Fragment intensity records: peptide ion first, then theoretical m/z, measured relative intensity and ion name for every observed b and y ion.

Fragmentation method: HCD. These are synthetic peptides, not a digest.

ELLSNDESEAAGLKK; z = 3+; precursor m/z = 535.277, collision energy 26
#1 (147.11 2) [y1]
#2 (243.13 6) [b2]
#3 (258.68 1) [y5^2+]
#4 (275.21 1) [y2]
#5 (294.20 1) [y6^2+]
#6 (356.22 1) [b3]
#7 (358.72 1) [y7^2+]
#8 (388.29 1) [y3]
#9 (402.23 1) [y8^2+]
#10 (445.31 3) [y4]
#11 (466.76 2) [y9^2+]
#12 (516.35 2) [y5]
#13 (524.27 8) [y10^2+]
#14 (581.29 23) [y11^2+]
#15 (587.39 3) [y6]
#16 (624.81 100) [y12^2+]
#17 (681.35 43) [y13^2+]
#18 (716.43 2) [y7]
#19 (737.89 1) [y14^2+]
#20 (801.36 1) [b7]
#21 (803.46 4) [y8]
#22 (888.39 1) [b8]
#23 (932.50 2) [y9]
#24 (1047.53 2) [y10]
#25 (1161.57 1) [y11]
#26 (1248.61 1) [y12]

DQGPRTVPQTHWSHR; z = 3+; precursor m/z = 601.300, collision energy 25
#1 (175.12 48) [y1]
#2 (244.09 10) [b2]
#3 (361.68 56) [y5^2+]
#4 (399.21 46) [y3]
#5 (412.20 11) [y6^2+]
#6 (490.25 9) [b9^2+]
#7 (524.76 66) [y8^2+]
#8 (540.78 23) [b10^2+]
#9 (585.29 100) [y4]
#10 (609.30 67) [b11^2+]
#11 (702.34 66) [b12^2+]
#12 (722.35 39) [y5]
#13 (754.38 58) [b7]
#14 (779.90 30) [y13^2+]
#15 (814.39 48) [b14^2+]
#16 (823.40 38) [y6]
#17 (979.50 13) [b9]
#18 (1080.54 12) [b10]

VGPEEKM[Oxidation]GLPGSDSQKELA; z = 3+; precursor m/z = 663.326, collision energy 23
#1 (157.10 2) [b2]
#2 (203.14 5) [y2]
#3 (254.15 1) [b3]
#4 (332.18 1) [y3]
#5 (338.19 1) [y6^2+]
#6 (383.19 3) [b4]
#7 (394.19 1) [b7^2+]
#8 (395.70 1) [y7^2+]
#9 (422.70 3) [b8^2+]
#10 (439.22 1) [y8^2+]
#11 (460.28 1) [y4]
#12 (479.24 24) [b9^2+]
#13 (512.24 7) [b5]
#14 (516.25 100) [y10^2+]
#15 (527.77 4) [b10^2+]
#16 (556.28 3) [b11^2+]
#17 (572.80 1) [y11^2+]
#18 (588.34 1) [y5]
#19 (599.79 3) [b12^2+]
#20 (601.31 1) [y12^2+]
#21 (640.33 1) [b6]
#22 (674.82 1) [y13^2+]
#23 (675.37 3) [y6]
#24 (700.82 1) [b14^2+]
#25 (738.87 1) [y14^2+]
#26 (764.85 1) [b15^2+]
#27 (787.37 1) [b7]
#28 (790.39 2) [y7]
#29 (803.39 2) [y15^2+]
#30 (828.90 1) [b16^2+]
#31 (844.39 3) [b8]
#32 (867.91 1) [y16^2+]
#33 (877.43 2) [y8]
#34 (893.42 10) [b17^2+]
#35 (916.44 4) [y17^2+]
#36 (934.45 4) [y9]
#37 (944.95 5) [y18^2+]
#38 (949.96 5) [b18^2+]
#39 (957.47 26) [b9]
#40 (1031.50 26) [y10]

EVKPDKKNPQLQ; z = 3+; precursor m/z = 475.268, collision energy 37
#1 (147.08 100) [y1]
#2 (229.12 4) [b2]
#3 (260.16 19) [y2]
#4 (349.20 3) [b6^2+]
#5 (357.21 3) [b3]
#6 (413.25 3) [b7^2+]
#7 (428.26 1) [y7^2+]
#8 (454.27 1) [b4]
#9 (470.27 4) [b8^2+]
#10 (485.27 6) [y4]
#11 (485.77 2) [y8^2+]
#12 (518.79 15) [b9^2+]
#13 (534.30 5) [y9^2+]
#14 (569.29 3) [b5]
#15 (582.82 5) [b10^2+]
#16 (598.34 2) [y10^2+]
#17 (639.36 2) [b11^2+]
#18 (697.39 10) [b6]
#19 (727.41 2) [y6]
#20 (825.48 3) [b7]
#21 (939.53 3) [b8]
#22 (970.53 1) [y8]
#23 (1067.58 2) [y9]

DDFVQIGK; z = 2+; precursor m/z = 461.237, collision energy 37
#1 (147.11 43) [y1]
#2 (204.13 100) [y2]
#3 (231.06 35) [b2]
#4 (317.22 87) [y3]
#5 (378.13 9) [b3]
#6 (445.28 23) [y4]
#7 (544.35 37) [y5]
#8 (691.41 14) [y6]
#9 (806.44 2) [y7]

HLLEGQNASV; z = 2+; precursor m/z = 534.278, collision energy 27
#1 (118.09 27) [y1]
#2 (205.12 99) [y2]
#3 (251.15 27) [b2]
#4 (275.65 2) [b5^2+]
#5 (276.16 7) [y3]
#6 (339.68 16) [b6^2+]
#7 (364.23 18) [b3]
#8 (390.20 3) [y4]
#9 (396.70 70) [b7^2+]
#10 (432.22 76) [b8^2+]
#11 (475.74 18) [b9^2+]
#12 (493.28 41) [b4]
#13 (550.30 12) [b5]
#14 (678.36 76) [b6]
#15 (792.40 93) [b7]
#16 (817.41 2) [y8]
#17 (863.44 100) [b8]
#18 (950.47 21) [b9]

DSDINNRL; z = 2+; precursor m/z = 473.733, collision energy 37
#1 (132.10 2) [y1]
#2 (203.07 18) [b2]
#3 (288.20 5) [y2]
#4 (318.09 13) [b3]
#5 (402.25 17) [y3]
#6 (431.18 1) [b4]
#7 (516.29 100) [y4]
#8 (629.37 48) [y5]
#9 (744.40 39) [y6]
#10 (815.36 1) [b7]
#11 (831.43 2) [y7]

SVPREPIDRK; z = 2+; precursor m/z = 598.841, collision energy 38
#1 (147.11 37) [y1]
#2 (187.11 15) [b2]
#3 (303.21 48) [y2]
#4 (505.79 24) [y8^2+]
#5 (525.79 17) [b9^2+]
#6 (569.30 20) [b5]
#7 (628.38 43) [y5]
#8 (757.42 23) [y6]
#9 (894.47 100) [b8]

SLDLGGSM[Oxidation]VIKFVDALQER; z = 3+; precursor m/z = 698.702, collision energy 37
#1 (175.12 26) [y1]
#2 (201.12 100) [b2]
#3 (304.16 5) [y2]
#4 (316.15 83) [b3]
#5 (429.23 3) [b4]
#6 (432.22 10) [y3]
#7 (545.30 10) [y4]
#8 (553.30 8) [y9^2+]
#9 (609.85 3) [y10^2+]
#10 (616.34 76) [y5]
#11 (659.38 2) [y11^2+]
#12 (731.37 48) [y6]
#13 (732.90 2) [y12^2+]
#14 (776.41 4) [y13^2+]
#15 (804.92 4) [y14^2+]
#16 (830.44 46) [y7]
#17 (833.44 23) [y15^2+]
#18 (889.98 7) [y16^2+]
#19 (947.49 11) [y17^2+]
#20 (977.51 96) [y8]
#21 (1105.60 85) [y9]
#22 (1218.68 54) [y10]
#23 (1317.75 15) [y11]

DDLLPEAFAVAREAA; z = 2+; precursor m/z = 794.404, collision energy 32
#1 (161.09 1) [y2]
#2 (231.06 16) [b2]
#3 (344.15 61) [b3]
#4 (446.24 4) [y4]
#5 (457.23 5) [b4]
#6 (517.27 9) [y5]
#7 (566.29 19) [y11^2+]
#8 (616.34 8) [y6]
#9 (622.84 2) [y12^2+]
#10 (687.38 13) [y7]
#11 (754.36 1) [b7]
#12 (834.45 13) [y8]
#13 (905.48 17) [y9]
#14 (1034.53 6) [y10]
#15 (1131.58 100) [y11]
#16 (1244.66 3) [y12]
#17 (1298.67 1) [b12]

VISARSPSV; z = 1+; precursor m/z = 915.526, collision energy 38
#1 (205.12 9) [y2]
#2 (213.16 26) [b2]
#3 (300.19 21) [b3]
#4 (302.17 40) [y3]
#5 (371.23 3) [b4]
#6 (389.20 16) [y4]
#7 (527.33 57) [b5]
#8 (614.36 17) [b6]
#9 (616.34 5) [y6]
#10 (703.37 3) [y7]
#11 (798.45 10) [b8]
#12 (816.46 100) [y8]